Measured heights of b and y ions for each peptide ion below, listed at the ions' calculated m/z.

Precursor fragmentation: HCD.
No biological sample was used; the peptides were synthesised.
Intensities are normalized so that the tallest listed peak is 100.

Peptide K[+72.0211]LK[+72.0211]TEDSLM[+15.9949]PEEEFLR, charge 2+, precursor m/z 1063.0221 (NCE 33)
175.119:100 = y1|288.203:12 = y2|314.207:38 = b2|435.271:18 = y3|514.324:44 = b3
564.314:12 = y4|693.357:13 = y5|919.452:84 = y7|1066.487:12 = y8|1179.571:7 = y9
1266.604:9 = y10|1381.630:7 = y11|1510.673:6 = y12|1611.721:15 = y13

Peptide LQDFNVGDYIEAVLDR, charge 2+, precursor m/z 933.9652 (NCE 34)
175.119:33 = y1|242.150:23 = b2|290.146:5 = y2|357.177:28 = b3|403.230:14 = y3
502.298:7 = y4|504.245:2 = b4|573.336:19 = y5|618.288:3 = b5|702.378:13 = y6
717.357:3 = b6|815.462:12 = y7|889.405:1 = b8|978.525:36 = y8|1052.468:1 = b9
1093.552:12 = y9|1150.574:100 = y10|1249.642:25 = y11|1363.685:24 = y12|1510.754:12 = y13
1625.781:20 = y14

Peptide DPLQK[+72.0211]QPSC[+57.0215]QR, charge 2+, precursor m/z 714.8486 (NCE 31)
175.119:74 = y1|213.087:78 = b2|303.178:14 = y2|326.171:62 = b3|454.230:100 = b4
627.793:49 = b10(2+)|647.293:5 = y5|654.346:71 = b5|782.404:31 = b6|975.468:6 = y7
1103.526:1 = y8

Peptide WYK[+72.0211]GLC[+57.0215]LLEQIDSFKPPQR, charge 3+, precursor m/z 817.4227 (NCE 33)
175.119:10 = y1|249.145:2 = y4(2+)|313.193:3 = y5(2+)|350.150:7 = b2|400.230:9 = y3
487.756:3 = y8(2+)|497.283:100 = y4|550.266:12 = b3|625.378:12 = y5|672.849:3 = y11(2+)
729.391:5 = y12(2+)|772.446:7 = y6|785.933:2 = y13(2+)|859.478:21 = y7|974.505:27 = y8
1087.589:19 = y9|1215.648:17 = y10|1344.691:21 = y11|1457.775:12 = y12|1570.859:4 = y13

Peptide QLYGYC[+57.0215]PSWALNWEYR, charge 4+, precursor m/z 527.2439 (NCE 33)
175.119:9 = y1|242.150:2 = b2|338.182:3 = y2|467.225:3 = y3|476.238:44 = y7(2+)
741.335:88 = y11(2+)|822.867:38 = y12(2+)|851.378:100 = y13(2+)|951.468:32 = y7

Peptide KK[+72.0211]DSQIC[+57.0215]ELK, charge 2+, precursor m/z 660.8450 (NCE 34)
147.113:100 = y1|260.197:43 = y2|329.218:24 = b2|330.172:7 = b5(2+)|389.239:16 = y3
444.245:14 = b3|659.336:25 = b5|772.420:34 = b6

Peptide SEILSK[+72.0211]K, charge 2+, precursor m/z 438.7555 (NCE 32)
147.113:8 = y1|217.082:100 = b2|274.176:1 = y4(2+)|330.166:17 = b3|330.718:2 = y5(2+)
347.229:18 = y2|395.239:1 = y6(2+)|434.261:66 = y3|443.250:1 = b4|530.282:1 = b5
547.345:83 = y4|660.429:77 = y5|789.472:4 = y6

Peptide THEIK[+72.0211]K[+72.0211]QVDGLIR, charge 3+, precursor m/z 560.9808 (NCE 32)
175.119:36 = y1|201.147:2 = y3(2+)|239.114:25 = b2|288.203:17 = y2|368.156:37 = b3
401.287:3 = y3|441.240:29 = b6(2+)|458.309:46 = y4|481.241:27 = b4|500.793:2 = y8(2+)
505.269:13 = b7(2+)|573.336:100 = y5|672.404:66 = y6|681.357:61 = b5|697.370:1 = b11(2+)
721.914:12 = y11(2+)|800.462:34 = y7|881.473:17 = b6|1000.579:5 = y8|1009.531:13 = b7
1280.648:1 = b10

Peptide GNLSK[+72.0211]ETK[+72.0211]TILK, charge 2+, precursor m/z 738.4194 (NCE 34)
147.113:100 = y1|172.072:44 = b2|260.197:29 = y2|285.156:17 = b3|373.281:10 = y3
474.329:15 = y4|775.492:32 = y6|802.394:13 = b7|904.535:48 = y7|1104.651:28 = y8
1191.683:51 = y9

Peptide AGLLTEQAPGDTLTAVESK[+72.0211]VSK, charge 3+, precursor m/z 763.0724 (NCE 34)
129.066:8 = b2|147.113:79 = y1|234.145:27 = y2|242.150:65 = b3|333.213:21 = y3
355.234:17 = b4|375.206:9 = y6(2+)|456.282:13 = b5|533.329:14 = y4|620.361:45 = y5
713.383:15 = b7|749.404:73 = y6|784.420:52 = b8|848.472:100 = y7|919.509:57 = y8
938.494:24 = b10|1020.557:88 = y9|1053.521:11 = b11|1154.569:31 = b12

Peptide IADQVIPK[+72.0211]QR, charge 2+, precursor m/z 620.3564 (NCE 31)
175.119:28 = y1|185.128:15 = b2|300.155:10 = b3|303.178:1 = y2|357.219:1 = y5(2+)
428.214:100 = b4|469.271:1 = b8(2+)|503.294:6 = y3|527.282:10 = b5|563.814:4 = y9(2+)
600.346:82 = y4|640.366:1 = b6|713.430:43 = y5|812.499:18 = y6|940.557:9 = y7
1055.584:9 = y8|1065.594:6 = b9

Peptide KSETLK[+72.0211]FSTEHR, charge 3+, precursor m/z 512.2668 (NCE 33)
156.593:3 = y2(2+)|173.092:3 = b3(2+)|175.119:56 = y1|216.134:10 = b2|271.638:4 = y4(2+)
312.178:42 = y2|315.154:6 = y5(2+)|345.177:8 = b3|380.216:7 = b6(2+)|388.688:4 = y6(2+)
441.220:23 = y3|446.225:9 = b4|488.746:11 = y7(2+)|542.268:44 = y4|559.309:37 = b5
629.300:100 = y5|759.425:22 = b6|776.369:93 = y6|976.485:22 = y7